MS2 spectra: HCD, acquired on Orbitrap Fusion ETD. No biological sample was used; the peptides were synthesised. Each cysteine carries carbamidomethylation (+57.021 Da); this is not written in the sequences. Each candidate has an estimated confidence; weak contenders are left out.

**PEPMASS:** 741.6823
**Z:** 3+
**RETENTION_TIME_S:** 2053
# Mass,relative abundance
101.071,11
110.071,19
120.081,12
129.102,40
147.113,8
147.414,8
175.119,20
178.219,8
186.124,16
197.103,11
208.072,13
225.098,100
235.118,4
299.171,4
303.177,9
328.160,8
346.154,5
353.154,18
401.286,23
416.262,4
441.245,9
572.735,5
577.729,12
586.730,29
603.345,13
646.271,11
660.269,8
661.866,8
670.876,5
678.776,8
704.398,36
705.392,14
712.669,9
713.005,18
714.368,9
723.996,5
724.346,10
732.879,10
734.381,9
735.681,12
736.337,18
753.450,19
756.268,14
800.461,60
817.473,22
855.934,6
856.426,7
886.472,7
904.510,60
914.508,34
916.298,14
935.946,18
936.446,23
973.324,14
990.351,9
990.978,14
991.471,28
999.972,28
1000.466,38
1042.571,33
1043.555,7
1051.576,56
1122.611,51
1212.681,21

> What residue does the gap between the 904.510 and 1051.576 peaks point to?
Taking the difference yields 147.066, in agreement with phenylalanine (F), residue mass 147.068.

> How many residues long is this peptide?
Number of residues: 19.

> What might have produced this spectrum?
1. SHQCNECGKAFSLTSDLIR (confident)

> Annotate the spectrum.
175.119 [y1], 401.286 [y3], 603.345 [y5], 704.398 [y6], 817.473 [y7], 904.510 [y8], 1051.576 [y9], 1122.611 [y10], 734.381 [y13^2+], 855.934 [y15^2+], 935.946 [y16^2+], 999.972 [y17^2+], 712.669 [y18^3+], 225.098 [b2], 353.154 [b3], 756.268 [b6], 916.298 [b7], 973.324 [b8], 586.730 [b10^2+], 660.269 [b11^2+], 800.461 [y7-NH3], 990.978 [y17-H2O^2+], 991.471 [y17-NH3^2+], 577.729 [b10-H2O^2+], 197.103 [a2], 735.681 [parent-H2O^3+], 186.124 [internal GK], 346.154 [internal CGK], 101.071 [immonium Q], 110.071 [immonium H], 120.081 [immonium F], 705.392 [y6 13C], 713.005 [y18^3+ 13C], 856.426 [y15^2+ 13C], 936.446 [y16^2+ 13C], 1000.466 [y17^2+ 13C]